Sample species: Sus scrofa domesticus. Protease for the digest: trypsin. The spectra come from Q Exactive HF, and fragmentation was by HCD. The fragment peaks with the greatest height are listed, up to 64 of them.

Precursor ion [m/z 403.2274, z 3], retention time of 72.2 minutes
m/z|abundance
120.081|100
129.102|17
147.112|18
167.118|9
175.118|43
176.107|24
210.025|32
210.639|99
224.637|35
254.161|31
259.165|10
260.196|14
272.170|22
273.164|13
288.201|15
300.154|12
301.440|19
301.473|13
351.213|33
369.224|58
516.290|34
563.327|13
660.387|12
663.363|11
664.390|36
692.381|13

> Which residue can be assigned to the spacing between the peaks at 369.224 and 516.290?
The interval measures 147.066 and matches phenylalanine (F), residue mass 147.068.

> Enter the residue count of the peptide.
10 residues in total.

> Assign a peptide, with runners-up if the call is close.
PRPPPFFPPR
Confidence in the match: confident, 99%
Competing matches: none in contention

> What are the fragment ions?
120.081 F immonium, 175.118 y(1), 176.107 b(3)^2, 224.637 b(4)^2, 254.161 b(2), 272.170 y(2), 273.164 b(5)^2, 351.213 b(3), 369.224 y(3), 516.290 y(4), 663.363 y(5), 664.390 a(6), 692.381 b(6)

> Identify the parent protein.
Antibacterial protein PR-39 (PR39, P80054), residues 142 to 151 (not unique: other genes encoding it, 2).

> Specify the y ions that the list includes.
y1, y2, y3, y4 and y5.

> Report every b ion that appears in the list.
b2, b3, b4, b5 and b6.